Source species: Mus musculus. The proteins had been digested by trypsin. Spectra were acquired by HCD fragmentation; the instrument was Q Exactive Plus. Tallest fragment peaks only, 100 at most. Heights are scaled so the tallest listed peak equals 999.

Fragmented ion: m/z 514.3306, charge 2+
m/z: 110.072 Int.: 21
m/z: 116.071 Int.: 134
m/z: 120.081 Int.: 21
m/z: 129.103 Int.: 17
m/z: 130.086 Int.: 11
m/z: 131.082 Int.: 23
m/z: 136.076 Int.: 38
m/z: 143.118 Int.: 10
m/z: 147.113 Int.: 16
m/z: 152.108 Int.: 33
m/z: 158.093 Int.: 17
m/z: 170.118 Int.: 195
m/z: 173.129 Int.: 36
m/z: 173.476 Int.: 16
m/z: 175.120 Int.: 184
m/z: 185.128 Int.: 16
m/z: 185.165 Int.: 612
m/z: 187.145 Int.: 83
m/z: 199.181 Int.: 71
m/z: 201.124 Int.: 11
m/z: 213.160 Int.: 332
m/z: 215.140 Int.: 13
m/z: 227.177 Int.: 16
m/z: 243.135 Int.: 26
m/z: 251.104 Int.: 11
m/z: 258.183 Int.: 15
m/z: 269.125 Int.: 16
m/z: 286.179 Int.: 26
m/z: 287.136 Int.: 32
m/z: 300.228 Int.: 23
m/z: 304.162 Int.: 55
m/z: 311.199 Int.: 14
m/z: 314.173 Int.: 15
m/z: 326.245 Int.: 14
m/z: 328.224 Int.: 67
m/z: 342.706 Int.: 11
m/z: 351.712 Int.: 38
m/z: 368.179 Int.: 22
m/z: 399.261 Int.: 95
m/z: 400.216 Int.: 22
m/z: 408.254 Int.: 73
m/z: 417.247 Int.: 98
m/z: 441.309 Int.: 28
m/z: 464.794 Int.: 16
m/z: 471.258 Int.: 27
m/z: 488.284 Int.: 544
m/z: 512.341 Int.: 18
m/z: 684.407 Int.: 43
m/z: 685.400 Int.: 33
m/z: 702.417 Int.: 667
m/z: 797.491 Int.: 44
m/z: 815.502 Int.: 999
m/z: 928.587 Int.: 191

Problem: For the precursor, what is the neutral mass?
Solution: (m/z − 1.00728) × 2 = 1026.647 Da.

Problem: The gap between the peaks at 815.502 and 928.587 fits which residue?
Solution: The separation is 113.085, consistent with leucine or isoleucine (L/I) at residue mass 113.084.

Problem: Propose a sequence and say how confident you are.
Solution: VLLK[hydroxyisobutyryl]ALER
Certainty: probable
Runners-up: none

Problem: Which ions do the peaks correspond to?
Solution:
175.12 → y1+
304.16 → y2+
417.25 → y3+
488.28 → y4+
702.42 → y5+
351.71 → y5++
815.50 → y6+
408.25 → y6++
928.59 → y7+
464.79 → y7++
213.16 → b2+
326.25 → b3+
158.09 → y1-NH3+
287.14 → y2-NH3+
400.22 → y3-NH3+
471.26 → y4-NH3+
684.41 → y5-H2O+
342.71 → y5-H2O++
797.49 → y6-H2O+
185.17 → a2+
185.13 → internal AL
199.18 → internal LL-CO
215.14 → internal LE-CO
227.18 → internal LL
243.14 → internal LE
258.18 → internal K[hydroxyisobutyryl]A-CO
286.18 → internal K[hydroxyisobutyryl]A
300.23 → internal LK[hydroxyisobutyryl]-CO
314.17 → internal ALE
328.22 → internal LK[hydroxyisobutyryl]
399.26 → internal LK[hydroxyisobutyryl]A
441.31 → internal LLK[hydroxyisobutyryl]

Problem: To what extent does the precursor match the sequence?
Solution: The deviation from the calculated m/z of 514.3291 is +2.8 ppm.

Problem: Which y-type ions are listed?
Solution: y1, y2, y3, y4, y5, y6 and y7.

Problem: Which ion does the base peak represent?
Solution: That's y6+ at m/z 815.502, in other words the last 6 residues (LKALER), charge 1+.